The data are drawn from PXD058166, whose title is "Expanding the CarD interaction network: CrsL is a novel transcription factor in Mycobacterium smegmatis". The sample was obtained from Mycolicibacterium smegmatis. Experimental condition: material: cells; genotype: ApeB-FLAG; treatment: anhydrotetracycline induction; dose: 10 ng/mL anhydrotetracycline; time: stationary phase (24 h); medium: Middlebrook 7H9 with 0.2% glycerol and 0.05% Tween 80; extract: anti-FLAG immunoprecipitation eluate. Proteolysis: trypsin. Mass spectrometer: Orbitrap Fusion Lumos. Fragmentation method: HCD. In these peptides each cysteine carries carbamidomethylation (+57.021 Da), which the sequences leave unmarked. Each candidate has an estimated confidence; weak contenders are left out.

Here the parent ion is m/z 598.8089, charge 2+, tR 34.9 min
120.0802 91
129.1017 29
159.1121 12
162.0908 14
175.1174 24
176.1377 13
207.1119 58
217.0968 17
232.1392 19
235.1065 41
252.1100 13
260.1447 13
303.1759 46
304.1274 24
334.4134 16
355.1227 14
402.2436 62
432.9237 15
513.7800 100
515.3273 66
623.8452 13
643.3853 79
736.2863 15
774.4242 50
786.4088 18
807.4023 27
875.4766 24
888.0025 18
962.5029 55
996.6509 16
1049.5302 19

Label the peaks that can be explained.
| m/z | ion |
|---|---|
| 175.1174 | y1 +R |
| 232.1392 | y2 +G |
| 303.1759 | y3 +A |
| 402.2436 | y4 +V |
| 515.3273 | y5 +L |
| 643.3853 | y6 +Q |
| 774.4242 | y7 +M |
| 875.4766 | y8 +T |
| 962.5029 | y9 +S |
| 1049.5302 | y10 +S |
| 235.1065 | b2 +FS |
| 217.0968 | b2-H2O |
| 304.1274 | b3-H2O |
| 207.1119 | a2 |
| 120.0802 | Imm-F |

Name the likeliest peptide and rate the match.
FSSTMQLVAGR (0.99)

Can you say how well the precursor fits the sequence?
The calculated m/z equals 598.8082; accordingly, the error equals +1.1 ppm.

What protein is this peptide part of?
Transmembrane protein (MSMEI_4935, I7GEP4), residues 138 to 148; number of other genes with the same peptide: 1.

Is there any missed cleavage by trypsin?
The peptide contains none.

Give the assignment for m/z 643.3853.
The peak at m/z 643.3853 is the ion y6, which here means the last 6 residues (QLVAGR), charge 1+.